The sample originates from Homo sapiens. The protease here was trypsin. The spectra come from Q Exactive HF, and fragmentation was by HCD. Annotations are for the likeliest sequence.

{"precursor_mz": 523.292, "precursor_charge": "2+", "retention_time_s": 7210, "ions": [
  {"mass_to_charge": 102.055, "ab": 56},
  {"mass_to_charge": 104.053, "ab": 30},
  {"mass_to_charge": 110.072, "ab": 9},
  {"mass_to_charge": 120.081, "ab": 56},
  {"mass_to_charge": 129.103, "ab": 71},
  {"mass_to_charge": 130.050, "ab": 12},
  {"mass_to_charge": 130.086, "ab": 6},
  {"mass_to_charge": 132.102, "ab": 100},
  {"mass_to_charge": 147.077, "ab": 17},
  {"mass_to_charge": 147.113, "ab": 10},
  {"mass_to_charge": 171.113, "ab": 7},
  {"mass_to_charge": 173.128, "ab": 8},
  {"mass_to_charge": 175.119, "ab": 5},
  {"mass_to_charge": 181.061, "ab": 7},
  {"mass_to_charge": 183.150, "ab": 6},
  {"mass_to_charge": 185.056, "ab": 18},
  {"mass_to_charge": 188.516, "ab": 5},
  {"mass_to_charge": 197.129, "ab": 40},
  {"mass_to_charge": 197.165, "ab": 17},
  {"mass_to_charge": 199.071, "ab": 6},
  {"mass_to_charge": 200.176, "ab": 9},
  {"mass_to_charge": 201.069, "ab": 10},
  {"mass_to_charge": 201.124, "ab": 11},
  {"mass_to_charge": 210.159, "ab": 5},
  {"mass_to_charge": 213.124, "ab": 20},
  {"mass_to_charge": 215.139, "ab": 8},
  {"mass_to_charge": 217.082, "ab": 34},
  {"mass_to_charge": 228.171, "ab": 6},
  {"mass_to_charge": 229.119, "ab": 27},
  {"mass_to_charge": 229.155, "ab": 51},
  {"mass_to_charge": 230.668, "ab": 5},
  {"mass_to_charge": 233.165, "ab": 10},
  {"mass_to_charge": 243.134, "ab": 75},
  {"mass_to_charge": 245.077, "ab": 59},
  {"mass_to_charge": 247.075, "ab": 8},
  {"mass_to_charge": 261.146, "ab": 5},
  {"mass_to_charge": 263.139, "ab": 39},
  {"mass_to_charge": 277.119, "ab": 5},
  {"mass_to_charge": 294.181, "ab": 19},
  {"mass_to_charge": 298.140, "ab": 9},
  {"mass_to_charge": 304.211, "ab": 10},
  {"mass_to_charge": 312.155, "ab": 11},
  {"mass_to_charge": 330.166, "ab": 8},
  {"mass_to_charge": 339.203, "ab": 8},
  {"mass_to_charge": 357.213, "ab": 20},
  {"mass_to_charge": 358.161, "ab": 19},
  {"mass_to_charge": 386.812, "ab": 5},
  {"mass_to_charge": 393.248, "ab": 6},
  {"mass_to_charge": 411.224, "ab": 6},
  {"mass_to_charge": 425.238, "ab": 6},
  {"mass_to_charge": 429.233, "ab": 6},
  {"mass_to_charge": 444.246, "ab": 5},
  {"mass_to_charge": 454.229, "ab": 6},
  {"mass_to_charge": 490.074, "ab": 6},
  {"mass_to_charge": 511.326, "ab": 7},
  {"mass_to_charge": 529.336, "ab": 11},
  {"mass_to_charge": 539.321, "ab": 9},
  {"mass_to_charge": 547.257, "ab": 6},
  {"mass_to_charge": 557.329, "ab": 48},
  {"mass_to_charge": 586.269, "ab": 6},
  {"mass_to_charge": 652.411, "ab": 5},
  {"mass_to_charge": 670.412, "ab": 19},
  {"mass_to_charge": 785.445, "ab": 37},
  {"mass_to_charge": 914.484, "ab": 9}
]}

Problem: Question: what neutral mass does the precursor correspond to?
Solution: From (m/z − 1.00728) × 2 we get 1044.569 Da.

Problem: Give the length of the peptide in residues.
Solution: The peptide is 9 residues long.

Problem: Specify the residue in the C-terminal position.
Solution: The residue is leucine or isoleucine (L/I).

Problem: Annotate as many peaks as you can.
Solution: 132.102 y1, 261.146 y2, 228.171 b2, 357.213 b3, 444.246 b4, 557.329 b5, 670.412 b6, 785.445 b7, 914.484 b8, 243.134 y2-H2O, 358.161 y3-H2O, 210.159 b2-H2O, 339.203 b3-H2O, 539.321 b5-H2O, 652.411 b6-H2O, 200.176 a2, 529.336 a5, 312.155 internal-ESL-H2O, 330.166 internal-ESL, 429.233 internal-VESL, 102.055 imm(E)

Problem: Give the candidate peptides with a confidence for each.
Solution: KVESLLDEL
Match probability: 99%
Runners-up: none in contention

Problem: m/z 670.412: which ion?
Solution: Peak at m/z 670.412, assigned b6: the first 6 residues (KVESLL), charge 1+.

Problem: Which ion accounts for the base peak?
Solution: m/z 132.102, ion y1, the last residue (L), charge 1+.

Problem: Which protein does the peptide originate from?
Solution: Alpha-internexin (INA, Q16352), residues 216 to 224.

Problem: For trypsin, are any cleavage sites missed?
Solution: Missed after K1; count 1.